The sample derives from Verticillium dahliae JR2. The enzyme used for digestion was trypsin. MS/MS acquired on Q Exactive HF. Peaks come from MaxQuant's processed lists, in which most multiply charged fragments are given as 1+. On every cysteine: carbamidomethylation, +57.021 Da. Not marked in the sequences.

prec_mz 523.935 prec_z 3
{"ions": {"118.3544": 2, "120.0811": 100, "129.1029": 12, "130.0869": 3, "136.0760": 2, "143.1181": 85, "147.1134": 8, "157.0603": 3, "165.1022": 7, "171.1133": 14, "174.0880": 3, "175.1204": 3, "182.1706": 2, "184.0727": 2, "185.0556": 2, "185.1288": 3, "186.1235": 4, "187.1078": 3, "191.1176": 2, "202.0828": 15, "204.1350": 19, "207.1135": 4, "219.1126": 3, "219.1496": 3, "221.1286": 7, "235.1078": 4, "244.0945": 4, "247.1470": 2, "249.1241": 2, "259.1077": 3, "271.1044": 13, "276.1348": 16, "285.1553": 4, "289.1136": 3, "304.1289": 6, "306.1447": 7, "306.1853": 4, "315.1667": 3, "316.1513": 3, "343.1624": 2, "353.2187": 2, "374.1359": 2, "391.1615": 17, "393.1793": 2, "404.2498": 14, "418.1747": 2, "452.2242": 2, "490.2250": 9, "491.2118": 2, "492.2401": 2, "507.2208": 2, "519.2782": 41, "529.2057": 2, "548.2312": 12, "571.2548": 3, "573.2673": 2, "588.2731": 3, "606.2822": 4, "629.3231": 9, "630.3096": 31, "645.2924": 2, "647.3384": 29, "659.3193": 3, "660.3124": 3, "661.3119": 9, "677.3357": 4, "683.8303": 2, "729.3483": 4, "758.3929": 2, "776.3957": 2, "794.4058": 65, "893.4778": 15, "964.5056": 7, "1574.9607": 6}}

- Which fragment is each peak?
  120.0811  Imm-F
129.1029  y1-H2O
130.0869  y1-NH3
143.1181  a2
147.1134  y1
171.1133  b2
174.0880  int NS-CO
184.0727  int NS-H2O
186.1235  y2-H2O
187.1078  y2-NH3
191.1176  int FA-CO
202.0828  int NS
204.1350  y2
207.1135  int SF-CO
219.1126  int FA
219.1496  int VF-CO
235.1078  int SF
244.0945  int QD
247.1470  int VF
271.1044  int NSS-H2O
276.1348  int FQ
285.1553  b3
289.1136  int NSS
306.1447  int SFA
315.1667  y6-H2O 2+
316.1513  int DVT
343.1624  int QDV
391.1615  int FQD
393.1793  int SSFA
404.2498  y4
519.2782  y5
588.2731  b6-H2O
629.3231  y6-H2O
630.3096  y6-NH3
647.3384  y6
659.3193  b7-H2O
776.3957  b8
794.4058  y7
893.4778  y8
964.5056  y9

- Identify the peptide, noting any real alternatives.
  * GINSSFAVFQDVTGK 0.99

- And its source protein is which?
  Ketol-acid reductoisomerase, mitochondrial (BJF96_g7234, A0A2J8BXJ1), residues 219 to 233.